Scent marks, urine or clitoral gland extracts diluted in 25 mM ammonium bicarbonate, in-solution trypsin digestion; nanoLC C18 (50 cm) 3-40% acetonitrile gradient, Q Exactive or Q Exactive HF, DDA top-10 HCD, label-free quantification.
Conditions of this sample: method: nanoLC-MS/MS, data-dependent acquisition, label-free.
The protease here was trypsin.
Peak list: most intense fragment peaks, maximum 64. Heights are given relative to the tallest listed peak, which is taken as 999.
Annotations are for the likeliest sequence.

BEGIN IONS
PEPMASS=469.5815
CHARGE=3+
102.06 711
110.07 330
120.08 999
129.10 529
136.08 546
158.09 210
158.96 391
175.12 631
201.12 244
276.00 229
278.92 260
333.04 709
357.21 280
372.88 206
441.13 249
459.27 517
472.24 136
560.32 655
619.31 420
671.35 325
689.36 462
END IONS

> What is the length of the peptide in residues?
It has 12 residues.

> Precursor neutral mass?
1405.723 Da. Working: subtract the proton mass 1.00728 from the m/z, then multiply by 3.

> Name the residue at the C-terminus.
Residue: arginine (R).

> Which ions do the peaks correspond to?
immonium E = 102.06, immonium F = 120.08, y1-NH3 = 158.09, y1 = 175.12, b3 = 357.21, y4 = 459.27, b4 = 472.24, y5 = 560.32, b5 = 619.31, y6-H2O = 671.35, y6 = 689.36

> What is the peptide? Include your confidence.
KLDDFVETGNIR [99%]